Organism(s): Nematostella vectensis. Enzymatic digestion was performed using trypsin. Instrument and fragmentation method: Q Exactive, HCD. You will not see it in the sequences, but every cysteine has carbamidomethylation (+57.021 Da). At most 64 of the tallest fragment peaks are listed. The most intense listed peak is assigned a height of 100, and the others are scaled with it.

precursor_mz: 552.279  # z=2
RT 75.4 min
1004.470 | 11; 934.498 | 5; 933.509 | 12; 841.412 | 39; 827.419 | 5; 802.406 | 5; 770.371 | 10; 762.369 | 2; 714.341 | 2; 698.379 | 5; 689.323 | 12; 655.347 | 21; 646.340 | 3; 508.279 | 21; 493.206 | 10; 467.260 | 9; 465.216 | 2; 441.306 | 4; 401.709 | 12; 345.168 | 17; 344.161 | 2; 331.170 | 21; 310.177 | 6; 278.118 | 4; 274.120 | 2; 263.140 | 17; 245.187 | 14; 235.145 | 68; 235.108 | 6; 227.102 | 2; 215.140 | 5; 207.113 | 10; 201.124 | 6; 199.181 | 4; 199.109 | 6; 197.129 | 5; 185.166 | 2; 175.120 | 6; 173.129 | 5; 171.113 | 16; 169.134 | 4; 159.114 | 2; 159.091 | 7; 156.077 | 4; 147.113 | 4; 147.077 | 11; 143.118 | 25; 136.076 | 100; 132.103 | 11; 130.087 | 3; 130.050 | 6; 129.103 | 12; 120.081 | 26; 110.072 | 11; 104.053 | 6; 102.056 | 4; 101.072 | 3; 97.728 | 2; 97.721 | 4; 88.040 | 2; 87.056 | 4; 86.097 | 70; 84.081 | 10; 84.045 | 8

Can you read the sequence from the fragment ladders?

Taking the precursor at m/z 552.279 with its charge of 2+, we get a neutral mass of 1102.543 Da.

y series | from C-terminus | start H2O + H+ (19.018):
y1 147.113: +128.095 = K
y2 310.177: +163.064 = Y
y4 508.279: +198.102 = tentatively P + T, order unknown
y5 655.347: +147.068 = F
y6 770.371: +115.024 = D
y7 841.412: +71.041 = A
y8 1004.470: +163.058 = Y
From: last y ion; to: whole peptide (MH+); difference: 99.08 = V

Sequence with mass gaps: VYADF(198.102 Da)YK.

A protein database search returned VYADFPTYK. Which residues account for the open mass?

- PT: calculated 198.100, observed 198.102
Whole peptide: calculated 1102.534 Da, measured 1102.543.

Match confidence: 0.99
Fragment ions: 84.081 (Imm-K-NH3) | 88.040 (Imm-D) | 120.081 (Imm-F) | 129.103 (y1-H2O) | 130.087 (y1-NH3) | 136.076 (Imm-Y) | 147.113 (y1) | 171.113 (internal PT-CO) | 199.109 (internal PT) | 207.113 (internal YA-CO) | 235.108 (internal YA) | 235.145 (a2) | 263.140 (b2) | 310.177 (y2) | 508.279 (y4) | 655.347 (y5) | 770.371 (y6) | 841.412 (y7) | 1004.470 (y8)